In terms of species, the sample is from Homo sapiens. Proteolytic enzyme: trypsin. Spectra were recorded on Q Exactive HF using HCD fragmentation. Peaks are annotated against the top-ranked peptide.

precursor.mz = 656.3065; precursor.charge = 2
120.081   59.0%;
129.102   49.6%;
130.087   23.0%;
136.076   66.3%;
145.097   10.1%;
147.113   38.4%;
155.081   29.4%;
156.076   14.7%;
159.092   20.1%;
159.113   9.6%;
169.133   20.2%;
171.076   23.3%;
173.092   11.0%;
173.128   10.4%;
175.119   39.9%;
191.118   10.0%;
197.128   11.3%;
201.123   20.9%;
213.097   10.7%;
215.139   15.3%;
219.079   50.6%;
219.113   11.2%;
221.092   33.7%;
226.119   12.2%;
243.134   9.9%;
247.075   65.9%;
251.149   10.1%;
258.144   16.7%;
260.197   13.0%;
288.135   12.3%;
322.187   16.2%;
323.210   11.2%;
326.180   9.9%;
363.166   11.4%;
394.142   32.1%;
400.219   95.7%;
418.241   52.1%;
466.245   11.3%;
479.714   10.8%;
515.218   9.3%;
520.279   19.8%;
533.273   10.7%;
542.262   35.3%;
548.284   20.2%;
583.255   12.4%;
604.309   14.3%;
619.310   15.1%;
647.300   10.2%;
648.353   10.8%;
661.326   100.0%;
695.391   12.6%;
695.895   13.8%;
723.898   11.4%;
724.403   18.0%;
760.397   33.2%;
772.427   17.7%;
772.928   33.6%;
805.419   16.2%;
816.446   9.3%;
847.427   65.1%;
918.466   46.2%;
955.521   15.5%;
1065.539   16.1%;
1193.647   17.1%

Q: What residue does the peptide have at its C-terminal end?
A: R, arginine.

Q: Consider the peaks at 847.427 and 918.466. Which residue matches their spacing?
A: They sit 71.039 apart, and that matches alanine (A) (residue mass 71.037).

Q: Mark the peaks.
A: {"175.119": "y1", "418.241": "y4", "533.273": "y5", "604.309": "y6", "661.326": "y7", "760.397": "y8", "847.427": "y9", "918.466": "y10", "1065.539": "y11", "247.075": "b2", "394.142": "b3", "219.079": "a2", "647.300": "precursor-H2O²⁺", "258.144": "ASV internal", "120.081": "imm. F"}

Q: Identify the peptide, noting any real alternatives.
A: DMFASVGADGSVR (99%)

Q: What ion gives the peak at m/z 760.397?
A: The ion y8 accounts for m/z 760.397: the last 8 residues (VGADGSVR), charge 1+.

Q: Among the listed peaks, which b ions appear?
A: b2 and b3.